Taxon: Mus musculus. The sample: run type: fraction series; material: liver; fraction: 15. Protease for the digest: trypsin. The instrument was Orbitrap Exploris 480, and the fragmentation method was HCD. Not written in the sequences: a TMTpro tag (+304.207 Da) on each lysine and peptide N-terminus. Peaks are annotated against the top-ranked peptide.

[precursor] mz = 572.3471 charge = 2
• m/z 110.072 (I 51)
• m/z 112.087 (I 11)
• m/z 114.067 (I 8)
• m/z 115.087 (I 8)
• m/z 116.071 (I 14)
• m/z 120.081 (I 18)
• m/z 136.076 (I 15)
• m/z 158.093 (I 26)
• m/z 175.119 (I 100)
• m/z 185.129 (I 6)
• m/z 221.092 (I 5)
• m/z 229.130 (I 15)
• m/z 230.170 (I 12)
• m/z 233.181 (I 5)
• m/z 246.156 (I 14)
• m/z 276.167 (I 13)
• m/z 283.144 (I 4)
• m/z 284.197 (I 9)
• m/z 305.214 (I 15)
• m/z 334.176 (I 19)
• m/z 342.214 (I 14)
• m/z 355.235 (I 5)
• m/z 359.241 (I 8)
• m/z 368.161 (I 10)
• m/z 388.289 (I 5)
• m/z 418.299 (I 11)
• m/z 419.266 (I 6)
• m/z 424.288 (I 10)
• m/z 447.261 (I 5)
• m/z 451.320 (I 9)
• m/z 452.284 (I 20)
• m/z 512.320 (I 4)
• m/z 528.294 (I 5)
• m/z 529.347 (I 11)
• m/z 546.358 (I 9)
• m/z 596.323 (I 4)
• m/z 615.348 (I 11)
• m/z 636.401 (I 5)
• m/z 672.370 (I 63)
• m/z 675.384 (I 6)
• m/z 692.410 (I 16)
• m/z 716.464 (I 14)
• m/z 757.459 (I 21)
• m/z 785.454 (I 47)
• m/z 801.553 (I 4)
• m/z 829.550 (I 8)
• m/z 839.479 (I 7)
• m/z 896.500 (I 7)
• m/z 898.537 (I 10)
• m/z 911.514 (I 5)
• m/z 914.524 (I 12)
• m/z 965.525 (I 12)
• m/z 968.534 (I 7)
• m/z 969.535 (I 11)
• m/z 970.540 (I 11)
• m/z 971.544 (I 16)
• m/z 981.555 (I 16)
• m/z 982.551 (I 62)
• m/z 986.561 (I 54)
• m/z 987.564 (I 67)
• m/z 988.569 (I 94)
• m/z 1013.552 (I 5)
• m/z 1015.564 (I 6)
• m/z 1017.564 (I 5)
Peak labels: y1 +R (175.119) | y2 +A (246.156) | y3 +L (359.241) | y5 +GL (529.347) | y6 +Y (692.410) | b1 +F (452.284) | b2 +Y (615.348) | b3 +G (672.370) | b4 +L (785.454) | b5 +L (898.537) | y1-NH3 (158.093) | y2-NH3 (229.130) | y3-NH3 (342.214) | y5-NH3 (512.320) | y6-NH3 (675.384) | a1 (424.288) | a4 (757.459) | int GLL (284.197) | int YGL (334.176) | int GLLA (355.235) | int YGLL (447.261) | imm. R-NH3 (112.087) | imm. F (120.081) | imm. Y (136.076) | cleaved tag (305.214)
Proposed peptide: FYGLLAR
Reliability: very high
Bond coverage: 6 of 6; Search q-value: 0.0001; Source protein: Glycerate kinase (Glyctk, Q8QZY2); Taxon: Mus musculus; Observed mass: 1142.680 Da; Stretches of unproven order: none